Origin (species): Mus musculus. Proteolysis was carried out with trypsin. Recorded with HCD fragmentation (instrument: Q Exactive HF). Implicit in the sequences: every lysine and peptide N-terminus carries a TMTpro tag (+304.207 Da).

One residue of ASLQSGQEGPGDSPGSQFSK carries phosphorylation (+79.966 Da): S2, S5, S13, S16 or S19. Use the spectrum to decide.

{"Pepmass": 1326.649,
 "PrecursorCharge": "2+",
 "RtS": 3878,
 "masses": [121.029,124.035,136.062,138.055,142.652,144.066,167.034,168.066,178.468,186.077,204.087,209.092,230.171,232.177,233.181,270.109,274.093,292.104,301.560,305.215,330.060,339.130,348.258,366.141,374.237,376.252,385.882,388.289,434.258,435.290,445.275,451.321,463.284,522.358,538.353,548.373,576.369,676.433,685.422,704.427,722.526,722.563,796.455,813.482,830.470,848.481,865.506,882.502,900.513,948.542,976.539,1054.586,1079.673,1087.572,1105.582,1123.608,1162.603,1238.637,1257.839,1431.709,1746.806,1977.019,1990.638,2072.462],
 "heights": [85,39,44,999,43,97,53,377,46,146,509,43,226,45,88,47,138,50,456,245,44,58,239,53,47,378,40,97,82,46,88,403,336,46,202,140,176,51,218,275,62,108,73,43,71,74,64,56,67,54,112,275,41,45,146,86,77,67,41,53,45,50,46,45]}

S13 bears the modification, and the peptide is ASLQSGQEGPGDS(+79.97)PGSQFSK. When tested against y5 at 900.513 and y7 at 1054.586, the placement at S13 holds and the placement at S16 does not. Take y2 at 538.353, y3 at 685.422 and y7 at 1054.586: this evidence fits S13 and not S19. Evidence: b7 at 976.539, b8 at 1105.582 and b9 at 1162.603. Fits S13. Does not fit S5.

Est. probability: 99%
Peak annotations: 270.109 is internal PGD, 305.215 is whole tag, 348.258 is a1, 376.252 is b1, 435.290 is a2, 445.275 is b2-H2O, 451.321 is y1, 463.284 is b2, 538.353 is y2, 548.373 is a3, 576.369 is b3, 676.433 is a4, 685.422 is y3, 704.427 is b4, 796.455 is y4-NH3, 813.482 is y4, 830.470 is b6-H2O, 848.481 is b6, 882.502 is y5-H2O, 900.513 is y5, 948.542 is a7, 976.539 is b7, 1054.586 is y7, 1087.572 is b8-H2O, 1105.582 is b8, 1123.608 is y8-H3PO4, 1162.603 is b9, 1238.637 is y9-H3PO4, 1431.709 is b12